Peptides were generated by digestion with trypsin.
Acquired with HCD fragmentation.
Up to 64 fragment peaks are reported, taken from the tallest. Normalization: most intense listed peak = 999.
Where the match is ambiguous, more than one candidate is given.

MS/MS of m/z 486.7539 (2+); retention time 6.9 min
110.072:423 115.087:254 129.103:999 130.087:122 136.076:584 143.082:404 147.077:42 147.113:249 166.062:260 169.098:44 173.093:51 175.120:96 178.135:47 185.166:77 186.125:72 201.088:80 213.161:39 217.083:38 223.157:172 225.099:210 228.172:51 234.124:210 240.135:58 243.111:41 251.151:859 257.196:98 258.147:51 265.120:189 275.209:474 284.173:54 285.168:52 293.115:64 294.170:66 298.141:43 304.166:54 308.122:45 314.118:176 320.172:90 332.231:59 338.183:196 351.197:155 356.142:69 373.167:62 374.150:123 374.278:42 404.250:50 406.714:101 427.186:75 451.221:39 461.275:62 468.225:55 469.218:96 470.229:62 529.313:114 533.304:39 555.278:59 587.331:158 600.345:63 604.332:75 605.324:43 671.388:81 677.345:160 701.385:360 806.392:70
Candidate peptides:
#1 AAEPAEEKK	0.99
Monoisotopic mass: 971.4924 Da
Error: +0.9 ppm
Matched intensity: 38%
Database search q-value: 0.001
Observed mass: 971.493 Da
Annotation:
115.087: a2
129.103: y1-18
130.087: y1-17
143.082: b2
147.113: y1
257.196: y2-18
258.147: y4-18^2
275.209: y2
298.141: int AEP
351.197: y6^2
404.250: y3
406.714: y7-18^2
427.186: int EPAE
555.278: int PAEEK
604.332: y5
701.385: y6